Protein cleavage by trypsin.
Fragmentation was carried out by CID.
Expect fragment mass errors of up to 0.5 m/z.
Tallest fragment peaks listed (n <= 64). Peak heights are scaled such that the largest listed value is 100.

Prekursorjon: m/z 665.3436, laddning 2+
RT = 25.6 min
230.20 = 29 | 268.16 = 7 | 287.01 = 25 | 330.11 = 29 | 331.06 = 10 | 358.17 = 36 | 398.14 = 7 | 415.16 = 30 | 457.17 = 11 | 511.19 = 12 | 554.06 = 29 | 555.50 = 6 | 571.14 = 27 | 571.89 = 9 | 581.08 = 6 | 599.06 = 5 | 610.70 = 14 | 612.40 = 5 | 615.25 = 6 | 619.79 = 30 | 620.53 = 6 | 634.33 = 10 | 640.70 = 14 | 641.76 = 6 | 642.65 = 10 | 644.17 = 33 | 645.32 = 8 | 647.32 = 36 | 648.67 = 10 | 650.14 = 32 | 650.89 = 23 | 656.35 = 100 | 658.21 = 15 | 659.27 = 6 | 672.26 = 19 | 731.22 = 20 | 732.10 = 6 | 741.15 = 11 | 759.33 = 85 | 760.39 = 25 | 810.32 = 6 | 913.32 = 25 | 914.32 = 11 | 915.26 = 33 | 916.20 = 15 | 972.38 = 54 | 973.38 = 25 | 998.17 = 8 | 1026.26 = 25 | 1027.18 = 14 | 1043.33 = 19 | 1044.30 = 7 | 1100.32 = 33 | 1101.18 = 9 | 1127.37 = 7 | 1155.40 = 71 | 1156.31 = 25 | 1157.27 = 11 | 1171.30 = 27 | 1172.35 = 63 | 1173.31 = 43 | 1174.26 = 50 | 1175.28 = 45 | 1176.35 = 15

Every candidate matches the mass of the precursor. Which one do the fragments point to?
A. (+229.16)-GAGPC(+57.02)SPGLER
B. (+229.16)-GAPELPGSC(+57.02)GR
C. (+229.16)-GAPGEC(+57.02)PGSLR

Option A.

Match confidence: confident, 99%
What each peak is:
y5+	571.14
y6+	658.21
y8+	915.26
y9+	972.38
y10+	1043.33
b1+	287.01
b2+	358.17
b3+	415.16
b5+	672.26
b6+	759.33
b8+	913.32
b10+	1155.40
y4-NH3+	457.17
b3-NH3+	398.14
b6-H2O+	741.15
a2+	330.11
a6+	731.22
a10+	1127.37
b9+ or y10-NH3+	1026.26
precursor-H2O++	656.35
y6+ iso1	659.27
b6+ iso1	760.39
b8+ iso1	914.32
y8+ iso1	916.20
y9+ iso1	973.38
y10+ iso1	1044.30
b10+ iso1	1156.31